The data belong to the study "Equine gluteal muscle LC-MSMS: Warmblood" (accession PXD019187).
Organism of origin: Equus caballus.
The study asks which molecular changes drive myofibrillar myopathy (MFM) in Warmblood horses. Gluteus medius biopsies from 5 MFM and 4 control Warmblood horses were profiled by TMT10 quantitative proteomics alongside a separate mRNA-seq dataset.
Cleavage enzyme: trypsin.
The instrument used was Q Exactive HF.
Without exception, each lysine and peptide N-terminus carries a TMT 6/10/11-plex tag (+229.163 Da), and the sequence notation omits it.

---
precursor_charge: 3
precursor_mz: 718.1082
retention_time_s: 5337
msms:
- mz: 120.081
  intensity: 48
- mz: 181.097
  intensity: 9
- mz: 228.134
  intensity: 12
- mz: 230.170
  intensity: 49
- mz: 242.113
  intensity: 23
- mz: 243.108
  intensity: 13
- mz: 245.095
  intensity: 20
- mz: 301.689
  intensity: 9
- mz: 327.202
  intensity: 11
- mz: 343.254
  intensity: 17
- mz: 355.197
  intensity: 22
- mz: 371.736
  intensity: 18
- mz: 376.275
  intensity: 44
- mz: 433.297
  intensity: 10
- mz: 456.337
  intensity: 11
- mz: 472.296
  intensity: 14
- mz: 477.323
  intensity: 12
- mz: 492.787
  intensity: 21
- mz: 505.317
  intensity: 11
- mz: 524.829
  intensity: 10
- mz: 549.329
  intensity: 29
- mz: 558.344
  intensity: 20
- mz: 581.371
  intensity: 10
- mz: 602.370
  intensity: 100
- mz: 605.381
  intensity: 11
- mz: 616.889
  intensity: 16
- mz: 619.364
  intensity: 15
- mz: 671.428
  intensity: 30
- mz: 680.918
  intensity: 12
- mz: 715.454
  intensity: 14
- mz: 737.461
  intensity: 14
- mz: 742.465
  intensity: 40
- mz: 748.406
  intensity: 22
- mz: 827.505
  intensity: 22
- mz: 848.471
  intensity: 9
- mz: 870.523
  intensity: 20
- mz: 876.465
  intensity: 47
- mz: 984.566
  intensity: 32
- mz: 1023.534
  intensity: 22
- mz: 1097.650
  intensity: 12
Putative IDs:
  TLNLAQNLLVQLPEK	almost certain, 98%
Error: -0.2 ppm
Backbone bonds with an ion: 10 of 14
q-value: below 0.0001
Precursor neutral mass: 2151.303 Da
Residues the ladder does not order: T1-N3, L9-Q11
Peak assignments:
376.275 → y1
505.317 → y2
602.370 → y3
301.689 → y3²⁺
715.454 → y4
558.344 → b3
671.428 → b4
742.465 → b5
870.523 → b6
984.566 → b7
1097.650 → b8
230.170 → intact tag